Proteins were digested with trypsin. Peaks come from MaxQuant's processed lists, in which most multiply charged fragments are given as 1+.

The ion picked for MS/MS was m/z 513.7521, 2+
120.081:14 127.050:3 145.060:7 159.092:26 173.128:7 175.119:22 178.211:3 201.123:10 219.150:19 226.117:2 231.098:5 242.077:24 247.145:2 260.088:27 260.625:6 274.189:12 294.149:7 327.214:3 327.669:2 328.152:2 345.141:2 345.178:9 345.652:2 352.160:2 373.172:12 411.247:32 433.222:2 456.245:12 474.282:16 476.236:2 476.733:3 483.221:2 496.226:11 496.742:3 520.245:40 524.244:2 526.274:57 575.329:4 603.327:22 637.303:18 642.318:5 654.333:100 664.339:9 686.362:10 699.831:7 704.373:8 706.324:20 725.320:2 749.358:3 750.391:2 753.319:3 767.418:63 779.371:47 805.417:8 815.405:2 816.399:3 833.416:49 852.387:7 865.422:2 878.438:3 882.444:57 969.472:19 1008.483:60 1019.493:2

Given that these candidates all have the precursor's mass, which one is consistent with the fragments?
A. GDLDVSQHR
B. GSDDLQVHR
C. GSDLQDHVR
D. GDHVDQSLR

C (GSDLQDHVR).

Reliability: firm, 99%
Explained peaks:
y1 +R: 175.119
y2 +V: 274.189
y3 +H: 411.247
y4 +D: 526.274
y5 +Q: 654.333
y5++: 327.669
y6 +L: 767.418
y7 +D: 882.444
y8 +S: 969.472
b2 +GS: 145.060
b3 +D: 260.088
b4 +L: 373.172
b7 +QDH: 753.319
b8 +V: 852.387
y5-NH3: 637.303
y6-NH3: 750.391
y7-NH3: 865.422
y8-H2O++: 476.236
y8-NH3++: 476.733
b2-H2O: 127.050
b3-H2O: 242.077
b5-H2O: 483.221
a4: 345.178
a7: 725.320
DHV internal: 352.160